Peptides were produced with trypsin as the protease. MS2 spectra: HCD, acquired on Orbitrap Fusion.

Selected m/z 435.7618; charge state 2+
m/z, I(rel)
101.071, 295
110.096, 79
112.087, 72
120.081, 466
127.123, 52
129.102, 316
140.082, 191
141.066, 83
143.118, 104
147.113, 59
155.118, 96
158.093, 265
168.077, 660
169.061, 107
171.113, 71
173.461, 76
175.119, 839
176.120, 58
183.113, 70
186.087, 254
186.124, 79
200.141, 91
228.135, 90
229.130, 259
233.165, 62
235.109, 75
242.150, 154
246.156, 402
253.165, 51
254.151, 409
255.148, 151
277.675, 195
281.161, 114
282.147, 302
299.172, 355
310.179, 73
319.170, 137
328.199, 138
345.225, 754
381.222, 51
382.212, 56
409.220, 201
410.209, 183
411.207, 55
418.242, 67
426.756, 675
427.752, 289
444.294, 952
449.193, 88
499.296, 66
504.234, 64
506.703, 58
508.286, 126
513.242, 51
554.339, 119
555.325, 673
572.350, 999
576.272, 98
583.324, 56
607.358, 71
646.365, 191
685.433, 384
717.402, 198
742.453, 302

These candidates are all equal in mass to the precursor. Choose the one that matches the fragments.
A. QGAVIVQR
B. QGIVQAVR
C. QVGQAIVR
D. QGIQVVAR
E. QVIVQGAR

D fits best.

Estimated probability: 0.99
Fragment assignments:
175.119	y1+
246.156	y2+
345.225	y3+
444.294	y4+
572.350	y5+
685.433	y6+
742.453	y7+
186.087	b2+
299.172	b3+
229.130	y2-NH3+
328.199	y3-NH3+
555.325	y5-NH3+
168.077	b2-H2O+
169.061	b2-NH3+
281.161	b3-H2O+
282.147	b3-NH3+
409.220	b4-H2O+
508.286	b5-H2O+
607.358	b6-H2O+
101.071	a1+
158.093	a2+
426.756	p-H2O++
143.118	internal GI-CO
171.113	internal GI
200.141	internal QV-CO
228.135	internal QV
242.150	internal IQ
112.087	immonium R-NH3